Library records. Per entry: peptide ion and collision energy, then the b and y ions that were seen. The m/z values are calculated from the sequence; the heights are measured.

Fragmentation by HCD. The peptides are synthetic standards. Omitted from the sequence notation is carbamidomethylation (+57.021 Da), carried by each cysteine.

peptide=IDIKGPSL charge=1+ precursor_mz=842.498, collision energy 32
add_peak(229.118, 529) <b(2)>
add_peak(316.187, 310) <y(3)>
add_peak(342.202, 250) <b(3)>
add_peak(373.208, 390) <y(4)>
add_peak(470.297, 210) <b(4)>
add_peak(501.303, 999) <y(5)>
add_peak(527.319, 739) <b(5)>
add_peak(614.387, 689) <y(6)>
add_peak(711.404, 110) <b(7)>
add_peak(729.414, 140) <y(7)>

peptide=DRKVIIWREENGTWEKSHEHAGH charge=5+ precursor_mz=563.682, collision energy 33
add_peak(156.077, 999) <y(1)>
add_peak(211.101, 70) <y(4)^2+>
add_peak(213.098, 150) <y(2)>
add_peak(250.153, 30) <b(4)^2+>
add_peak(272.135, 20) <b(2)>
add_peak(275.622, 20) <y(5)^2+>
add_peak(284.135, 140) <y(3)>
add_peak(306.695, 60) <b(5)^2+>
add_peak(344.152, 50) <y(6)^2+>
add_peak(363.237, 20) <b(6)^2+>
add_peak(387.668, 70) <y(7)^2+>
add_peak(400.230, 50) <b(3)>
add_peak(406.520, 60) <y(10)^3+>
add_peak(421.194, 90) <y(4)>
add_peak(440.202, 20) <y(11)^3+>
add_peak(442.582, 20) <b(10)^3+>
add_peak(451.715, 120) <y(8)^2+>
add_peak(459.209, 20) <y(12)^3+>
add_peak(480.597, 30) <b(11)^3+>
add_peak(499.299, 80) <b(4)>
add_peak(499.604, 30) <b(12)^3+>
add_peak(516.236, 130) <y(9)^2+>
add_peak(550.237, 40) <y(5)>
add_peak(595.313, 50) <b(14)^3+>
add_peak(609.276, 160) <y(10)^2+>
add_peak(612.383, 50) <b(5)>
add_peak(659.800, 20) <y(11)^2+>
add_peak(663.370, 50) <b(10)^2+>
add_peak(687.296, 30) <y(6)>
add_peak(688.311, 30) <y(12)^2+>
add_peak(697.312, 70) <y(17)^3+>
add_peak(720.391, 50) <b(11)^2+>
add_peak(748.902, 120) <b(12)^2+>
add_peak(755.722, 20) <b(18)^3+>
add_peak(772.702, 30) <y(19)^3+>
add_peak(774.328, 60) <y(7)>
add_peak(798.737, 20) <b(19)^3+>
add_peak(799.426, 80) <b(13)^2+>
add_peak(892.466, 70) <b(14)^2+>
add_peak(902.423, 20) <y(8)>
add_peak(956.987, 10) <b(15)^2+>

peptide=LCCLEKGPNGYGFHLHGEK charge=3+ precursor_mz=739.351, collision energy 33
add_peak(147.113, 230) <y(1)>
add_peak(274.122, 999) <b(2)>
add_peak(276.155, 40) <y(2)>
add_peak(333.177, 539) <y(3)>
add_peak(360.693, 130) <y(6)^2+>
add_peak(434.153, 400) <b(3)>
add_peak(434.227, 90) <y(7)^2+>
add_peak(462.738, 130) <y(8)^2+>
add_peak(470.236, 669) <y(4)>
add_peak(544.270, 30) <y(9)^2+>
add_peak(583.320, 350) <y(5)>
add_peak(676.279, 40) <b(5)>
add_peak(678.328, 50) <y(12)^2+>
add_peak(706.839, 350) <y(13)^2+>
add_peak(720.379, 270) <y(6)>
add_peak(770.886, 420) <y(14)^2+>
add_peak(804.374, 30) <b(6)>
add_peak(817.366, 120) <b(14)^2+>
add_peak(835.408, 280) <y(15)^2+>
add_peak(861.396, 100) <b(7)>
add_peak(867.447, 110) <y(7)>
add_peak(891.950, 270) <y(16)^2+>
add_peak(924.469, 529) <y(8)>
add_peak(971.965, 849) <y(17)^2+>
add_peak(1051.980, 250) <y(18)^2+>
add_peak(1087.532, 130) <y(9)>
add_peak(1144.553, 250) <y(10)>
add_peak(1355.649, 140) <y(12)>
add_peak(1412.671, 290) <y(13)>

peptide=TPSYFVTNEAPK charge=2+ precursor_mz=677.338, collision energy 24
add_peak(199.108, 363) <b(2)>
add_peak(244.166, 454) <y(2)>
add_peak(286.140, 182) <b(3)>
add_peak(315.203, 182) <y(3)>
add_peak(449.203, 182) <b(4)>
add_peak(596.271, 182) <b(5)>
add_peak(626.814, 999) <y(11)^2+>
add_peak(659.336, 454) <y(6)>
add_peak(695.340, 182) <b(6)>
add_peak(758.404, 545) <y(7)>
add_peak(905.473, 908) <y(8)>
add_peak(1068.536, 363) <y(9)>
add_peak(1110.510, 182) <b(10)>
add_peak(1155.568, 545) <y(10)>

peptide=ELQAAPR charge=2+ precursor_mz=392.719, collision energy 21
add_peak(175.119, 50) <y(1)>
add_peak(243.134, 100) <b(2)>
add_peak(271.656, 280) <y(5)^2+>
add_peak(272.172, 529) <y(2)>
add_peak(328.198, 40) <y(6)^2+>
add_peak(343.209, 559) <y(3)>
add_peak(371.193, 60) <b(3)>
add_peak(414.246, 999) <y(4)>
add_peak(542.305, 539) <y(5)>

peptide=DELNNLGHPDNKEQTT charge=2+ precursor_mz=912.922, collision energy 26
add_peak(221.113, 50) <y(2)>
add_peak(245.077, 250) <b(2)>
add_peak(349.172, 150) <y(3)>
add_peak(358.161, 100) <b(3)>
add_peak(472.204, 100) <b(4)>
add_peak(586.247, 150) <b(5)>
add_peak(606.309, 100) <y(5)>
add_peak(677.323, 100) <y(12)^2+>
add_peak(699.331, 200) <b(6)>
add_peak(720.352, 200) <y(6)>
add_peak(734.345, 200) <y(13)^2+>
add_peak(738.839, 200) <b(13)^2+>
add_peak(756.352, 50) <b(7)>
add_peak(790.887, 300) <y(14)^2+>
add_peak(802.869, 849) <b(14)^2+>
add_peak(835.379, 50) <y(7)>
add_peak(853.392, 699) <b(15)^2+>
add_peak(855.408, 250) <y(15)^2+>
add_peak(893.411, 899) <b(8)>
add_peak(932.432, 999) <y(8)>
add_peak(1069.491, 150) <y(9)>
add_peak(1105.491, 150) <b(10)>
add_peak(1126.512, 300) <y(10)>
add_peak(1219.534, 50) <b(11)>
add_peak(1239.596, 50) <y(11)>
add_peak(1347.629, 100) <b(12)>

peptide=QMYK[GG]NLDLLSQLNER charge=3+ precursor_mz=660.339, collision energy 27
add_peak(175.119, 40) <y(1)>
add_peak(260.106, 50) <b(2)>
add_peak(304.162, 30) <y(2)>
add_peak(330.177, 20) <y(5)^2+>
add_peak(373.693, 50) <y(6)^2+>
add_peak(418.204, 140) <y(3)>
add_peak(423.170, 20) <b(3)>
add_peak(430.235, 30) <y(7)^2+>
add_peak(504.234, 30) <b(7)^2+>
add_peak(531.289, 250) <y(4)>
add_peak(560.776, 50) <b(8)^2+>
add_peak(617.318, 20) <b(9)^2+>
add_peak(659.347, 240) <y(5)>
add_peak(746.379, 999) <y(6)>
add_peak(778.923, 20) <y(12)^2+>
add_peak(859.463, 320) <y(7)>
add_peak(860.455, 180) <y(13)^2+>
add_peak(892.435, 10) <b(6)>
add_peak(972.547, 90) <y(8)>
add_peak(1007.461, 30) <b(7)>
add_peak(1087.574, 80) <y(9)>
add_peak(1120.546, 40) <b(8)>

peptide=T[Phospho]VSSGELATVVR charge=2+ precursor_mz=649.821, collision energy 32
add_peak(175.119, 240) <y(1)>
add_peak(274.187, 150) <y(2)>
add_peak(281.090, 140) <b(2)>
add_peak(368.122, 30) <b(3)>
add_peak(373.256, 160) <y(3)>
add_peak(474.303, 450) <y(4)>
add_peak(545.341, 879) <y(5)>
add_peak(658.425, 839) <y(6)>
add_peak(787.467, 350) <y(7)>
add_peak(844.489, 999) <y(8)>
add_peak(931.521, 569) <y(9)>
add_peak(1018.553, 909) <y(10)>
add_peak(1117.621, 60) <y(11)>

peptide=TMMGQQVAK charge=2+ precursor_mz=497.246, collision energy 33
add_peak(147.113, 120) <y(1)>
add_peak(218.150, 80) <y(2)>
add_peak(233.095, 300) <b(2)>
add_peak(317.218, 90) <y(3)>
add_peak(381.202, 30) <y(7)^2+>
add_peak(445.277, 80) <y(4)>
add_peak(573.336, 40) <y(5)>
add_peak(630.357, 579) <y(6)>
add_peak(761.397, 999) <y(7)>
add_peak(892.438, 70) <y(8)>

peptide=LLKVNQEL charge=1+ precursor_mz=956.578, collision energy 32
add_peak(132.102, 30) <y(1)>
add_peak(227.175, 110) <b(2)>
add_peak(355.270, 240) <b(3)>
add_peak(389.203, 50) <y(3)>
add_peak(454.339, 999) <b(4)>
add_peak(503.246, 100) <y(4)>
add_peak(568.382, 320) <b(5)>
add_peak(602.314, 50) <y(5)>
add_peak(696.440, 220) <b(6)>
add_peak(730.409, 430) <y(6)>
add_peak(825.483, 200) <b(7)>
add_peak(843.493, 100) <y(7)>

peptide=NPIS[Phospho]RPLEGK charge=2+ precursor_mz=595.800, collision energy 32
add_peak(147.113, 320) <y(1)>
add_peak(204.134, 999) <y(2)>
add_peak(212.103, 150) <b(2)>
add_peak(325.187, 230) <b(3)>
add_peak(333.177, 170) <y(3)>
add_peak(543.314, 300) <y(5)>
add_peak(699.415, 150) <y(6)>
add_peak(866.413, 190) <y(7)>